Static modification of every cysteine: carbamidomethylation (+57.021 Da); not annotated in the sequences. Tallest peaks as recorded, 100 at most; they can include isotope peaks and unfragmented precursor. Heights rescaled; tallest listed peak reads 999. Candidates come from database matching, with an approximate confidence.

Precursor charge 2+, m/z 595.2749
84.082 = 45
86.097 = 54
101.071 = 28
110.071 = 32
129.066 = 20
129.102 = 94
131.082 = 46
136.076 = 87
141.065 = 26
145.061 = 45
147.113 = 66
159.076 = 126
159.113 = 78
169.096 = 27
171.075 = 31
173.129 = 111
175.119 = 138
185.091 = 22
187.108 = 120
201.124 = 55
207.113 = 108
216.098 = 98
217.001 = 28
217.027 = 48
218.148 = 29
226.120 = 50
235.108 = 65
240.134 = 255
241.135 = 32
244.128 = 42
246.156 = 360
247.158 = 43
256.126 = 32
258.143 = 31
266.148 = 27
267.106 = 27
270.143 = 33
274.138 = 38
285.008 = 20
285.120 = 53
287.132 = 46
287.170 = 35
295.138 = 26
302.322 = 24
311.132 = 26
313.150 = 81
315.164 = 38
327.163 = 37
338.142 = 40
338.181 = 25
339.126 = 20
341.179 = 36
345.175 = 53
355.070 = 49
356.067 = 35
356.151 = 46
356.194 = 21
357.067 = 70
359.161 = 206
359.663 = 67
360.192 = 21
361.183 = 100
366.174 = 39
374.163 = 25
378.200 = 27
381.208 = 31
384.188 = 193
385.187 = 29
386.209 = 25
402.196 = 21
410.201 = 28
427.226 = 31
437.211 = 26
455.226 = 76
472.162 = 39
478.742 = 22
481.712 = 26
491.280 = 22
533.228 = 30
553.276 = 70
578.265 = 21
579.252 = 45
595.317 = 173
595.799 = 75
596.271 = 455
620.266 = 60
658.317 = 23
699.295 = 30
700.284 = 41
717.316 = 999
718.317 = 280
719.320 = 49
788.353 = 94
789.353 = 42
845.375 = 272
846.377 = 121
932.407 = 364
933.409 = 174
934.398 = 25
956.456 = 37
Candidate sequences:
1. ASVSGAPSGDDAR | 0.99
PTMs: none
Calculated mass: 1188.5371 Da
Matched intensity: 63%
Precursor neutral mass: 1188.535 Da
Ion assignments: 175.119 = y1 | 246.156 = y2 | 361.183 = y3 | 533.228 = y5 | 620.266 = y6 | 717.316 = y7 | 359.161 = y7(2+) | 788.353 = y8 | 845.375 = y9 | 932.407 = y10 | 159.076 = b2 | 258.143 = b3 | 345.175 = b4 | 402.196 = b5 | 700.284 = y7-NH3 | 141.065 = b2-H2O | 240.134 = b3-H2O | 327.163 = b4-H2O | 384.188 = b5-H2O | 455.226 = b6-H2O | 131.082 = a2 | 101.071 = int. GA-CO | 129.066 = int. GA | 145.061 = int. SG | 159.113 = int. SV-CO | 169.096 = int. AP | 185.091 = int. PS | 187.108 = int. SV | 216.098 = int. SGA | 226.120 = int. GAP | 244.128 = int. VSG | 274.138 = int. SVS | 313.150 = int. SGAP | 315.164 = int. VSGA | 241.135 = b3-H2O 13C | 247.158 = y2 13C | 359.663 = y7(2+) 13C | 718.317 = y7 13C | 719.320 = y7 13C2 | 789.353 = y8 13C | 846.377 = y9 13C | 933.409 = y10 13C

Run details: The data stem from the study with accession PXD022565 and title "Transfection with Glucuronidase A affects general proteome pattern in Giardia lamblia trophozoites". The sample material stems from Giardia duodenalis assemblage B. Sample details: strain: WBC6; material: trophozoites; genotype: wild type (untransfected); medium: modified TYI-S-33. enzyme=trypsin. Tandem mass spectra were obtained on Q Exactive HF by means of HCD fragmentation.